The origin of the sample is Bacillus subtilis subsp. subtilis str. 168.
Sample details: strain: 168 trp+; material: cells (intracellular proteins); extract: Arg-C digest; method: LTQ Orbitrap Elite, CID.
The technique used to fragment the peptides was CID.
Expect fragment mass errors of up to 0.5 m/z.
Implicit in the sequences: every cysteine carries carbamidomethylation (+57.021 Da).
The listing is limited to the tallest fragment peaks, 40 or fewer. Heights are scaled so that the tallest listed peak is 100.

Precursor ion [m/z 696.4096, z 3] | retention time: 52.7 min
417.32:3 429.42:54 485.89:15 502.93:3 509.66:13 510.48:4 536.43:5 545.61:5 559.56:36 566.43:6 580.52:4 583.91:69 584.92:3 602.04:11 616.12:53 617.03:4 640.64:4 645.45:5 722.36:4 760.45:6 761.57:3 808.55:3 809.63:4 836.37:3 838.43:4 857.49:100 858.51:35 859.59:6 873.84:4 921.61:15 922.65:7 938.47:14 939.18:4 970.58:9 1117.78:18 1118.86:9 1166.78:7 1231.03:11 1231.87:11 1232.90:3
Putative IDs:
1) LVEAGPKILPVLPDDLIER, probability 0.99
PTMs: none
Calculated mass: 2086.2038 Da
Precursor error: +1.5 ppm
Backbone bonds with an ion: 11 of 18
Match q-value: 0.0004
From protein: NADH dehydrogenase-like protein YjlD (yjlD, P80861)
Peak assignments: 417.32 [y3], 429.42 [y7++], 485.89 [y8++], 509.66 [b10++], 559.56 [b11++], 583.91 [y10++], 616.12 [b12++], 640.64 [y11++], 645.45 [y5], 760.45 [y6], 761.57 [y6 isotope], 808.55 [b8], 809.63 [y14++], 857.49 [y7], 858.51 [y7 isotope], 873.84 [y16++], 921.61 [b9], 922.65 [b9 isotope], 938.47 [y17++], 970.58 [y8], 1117.78 [b11], 1118.86 [b11 isotope], 1166.78 [y10], 1231.03 [b12]